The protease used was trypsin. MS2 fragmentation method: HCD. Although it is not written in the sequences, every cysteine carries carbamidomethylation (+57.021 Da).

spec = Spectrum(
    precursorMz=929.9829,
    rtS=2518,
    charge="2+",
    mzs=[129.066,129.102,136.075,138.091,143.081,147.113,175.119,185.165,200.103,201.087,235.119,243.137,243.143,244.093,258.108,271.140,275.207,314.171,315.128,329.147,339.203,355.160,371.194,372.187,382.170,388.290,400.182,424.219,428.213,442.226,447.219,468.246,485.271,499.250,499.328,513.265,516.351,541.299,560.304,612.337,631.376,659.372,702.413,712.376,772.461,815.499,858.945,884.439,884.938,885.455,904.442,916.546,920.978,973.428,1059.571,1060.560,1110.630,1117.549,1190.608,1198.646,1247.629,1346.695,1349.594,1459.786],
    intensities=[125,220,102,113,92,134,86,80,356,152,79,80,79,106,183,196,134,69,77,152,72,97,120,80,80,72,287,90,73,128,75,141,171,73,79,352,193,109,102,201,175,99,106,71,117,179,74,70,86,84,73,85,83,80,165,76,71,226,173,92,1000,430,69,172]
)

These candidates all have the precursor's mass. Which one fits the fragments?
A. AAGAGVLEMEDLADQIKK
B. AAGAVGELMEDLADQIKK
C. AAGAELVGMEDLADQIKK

C, peptide AAGAELVGMEDLADQIKK.

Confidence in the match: near certain
Ions assigned: {"int AG": 129.066, "y1-H2O": 129.102, "b2": 143.081, "y1": 147.113, "b3": 200.103, "int AE": 201.087, "a4": 243.143, "int DQ": 244.093, "int GAE": 258.108, "b4": 271.140, "y2": 275.207, "int AEL": 314.171, "int ADQ": 315.128, "int AGAE": 329.147, "int GAEL": 371.194, "a5": 372.187, "b5-H2O": 382.170, "y3": 388.290, "b5": 400.182, "int LADQ": 428.213, "a6": 485.271, "y4-NH3": 499.328, "b6": 513.265, "y4": 516.351, "b7": 612.337, "y5": 631.376, "y6": 702.413, "y7": 815.499, "y16^2": 858.945, "y17-H2O^2": 885.455, "parent-H2O^2": 920.978, "y9": 1059.571, "y10": 1190.608, "y11": 1247.629, "y12": 1346.695, "y13": 1459.786}